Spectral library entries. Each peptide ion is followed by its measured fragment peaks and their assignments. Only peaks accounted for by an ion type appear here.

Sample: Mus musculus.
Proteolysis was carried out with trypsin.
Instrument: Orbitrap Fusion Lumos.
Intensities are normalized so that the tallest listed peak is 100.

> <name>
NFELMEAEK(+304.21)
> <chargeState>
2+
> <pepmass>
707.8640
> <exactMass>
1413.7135
Masse 120.080 Int. 29 (imm. F)
Masse 234.123 Int. 26 (a2)
Masse 245.091 Int. 15 (b2-NH3)
Masse 261.090 Int. 7 (internal-ME)
Masse 262.118 Int. 32 (b2)
Masse 305.214 Int. 40 (intact tag)
Masse 332.124 Int. 10 (internal-MEA)
Masse 374.134 Int. 8 (b3-NH3)
Masse 391.160 Int. 40 (b3)
Masse 451.319 Int. 100 (y1)
Masse 504.246 Int. 6 (b4)
Masse 562.349 Int. 6 (y2-H2O)
Masse 580.361 Int. 11 (y2)
Masse 651.398 Int. 24 (y3)
Masse 911.481 Int. 11 (y5)
END
Conf.: 0.99

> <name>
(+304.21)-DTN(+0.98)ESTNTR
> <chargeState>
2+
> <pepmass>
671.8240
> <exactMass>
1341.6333
Masse 158.092 Int. 2 (y1-NH3)
Masse 175.118 Int. 10 (y1)
Masse 259.139 Int. 3 (y2-NH3)
Masse 276.166 Int. 4 (y2)
Masse 373.182 Int. 5 (y3-NH3)
Masse 420.240 Int. 11 (b1)
Masse 521.288 Int. 4 (b2)
Masse 578.288 Int. 16 (y5)
Masse 636.315 Int. 17 (b3)
Masse 662.817 Int. 5 (parent-H2O²⁺)
Masse 663.305 Int. 4 (parent-NH3²⁺)
Masse 689.321 Int. 6 (y6-H2O)
Masse 707.331 Int. 70 (y6)
Masse 765.357 Int. 8 (b4)
Masse 804.347 Int. 4 (y7-H2O)
Masse 822.357 Int. 10 (y7)
Masse 852.389 Int. 4 (b5)
Masse 923.405 Int. 41 (y8)
Masse 953.437 Int. 3 (b6)
Masse 1067.479 Int. 3 (b7)
Masse 1342.638 Int. 100 (parent)
END
Conf.: 0.99

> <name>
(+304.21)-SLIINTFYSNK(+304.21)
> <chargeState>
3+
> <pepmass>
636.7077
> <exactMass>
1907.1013
Masse 120.081 Int. 26 (imm. F)
Masse 136.076 Int. 17 (imm. Y)
Masse 198.087 Int. 12 (internal-NT-H2O)
Masse 216.098 Int. 4 (internal-NT)
Masse 228.134 Int. 6 (internal-IN)
Masse 305.214 Int. 13 (intact tag)
Masse 392.246 Int. 10 (b1)
Masse 451.320 Int. 27 (y1)
Masse 477.335 Int. 3 (a2)
Masse 487.320 Int. 4 (b2-H2O)
Masse 505.330 Int. 41 (b2)
Masse 548.336 Int. 4 (y2-NH3)
Masse 565.362 Int. 20 (y2)
Masse 590.419 Int. 8 (a3)
Masse 618.414 Int. 100 (b3)
Masse 652.394 Int. 40 (y3)
Masse 703.503 Int. 2 (a4)
Masse 731.498 Int. 51 (b4)
Masse 798.432 Int. 2 (y4-NH3)
Masse 815.457 Int. 23 (y4)
Masse 845.540 Int. 19 (b5)
Masse 928.577 Int. 27 (b6-H2O)
Masse 946.588 Int. 15 (b6)
Masse 962.525 Int. 4 (y5)
END
Conf.: 0.99